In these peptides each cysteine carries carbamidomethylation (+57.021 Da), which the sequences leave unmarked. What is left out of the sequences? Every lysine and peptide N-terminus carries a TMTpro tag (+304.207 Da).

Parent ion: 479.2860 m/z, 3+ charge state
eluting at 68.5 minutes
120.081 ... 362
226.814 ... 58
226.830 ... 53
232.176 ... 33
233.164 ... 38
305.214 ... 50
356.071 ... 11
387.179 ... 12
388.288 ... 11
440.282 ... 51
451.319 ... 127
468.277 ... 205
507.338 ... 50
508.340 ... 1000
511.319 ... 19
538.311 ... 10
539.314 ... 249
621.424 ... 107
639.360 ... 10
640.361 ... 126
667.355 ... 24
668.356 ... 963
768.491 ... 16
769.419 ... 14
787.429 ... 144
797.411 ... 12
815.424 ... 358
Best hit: YAEFIGK (very high, 99%)
Modified residues: only the fixed ones | Calculated mass: 1434.8368 Da | Precursor error: -0.4 ppm | Bond coverage: 6 of 6 | Precursor neutral mass: 1434.836 Da | Order not shown by the fragments: none
Identified fragments:
120.081	immonium F
305.214	intact tag
440.282	a1
451.319	y1
468.277	b1
508.340	y2
511.319	a2
539.314	b2
621.424	y3
640.361	a3
668.356	b3
768.491	y4
787.429	a4
797.411	b4-H2O
815.424	b4

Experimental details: Cleaved with trypsin. The experiment used Orbitrap Fusion Lumos as its mass spectrometer.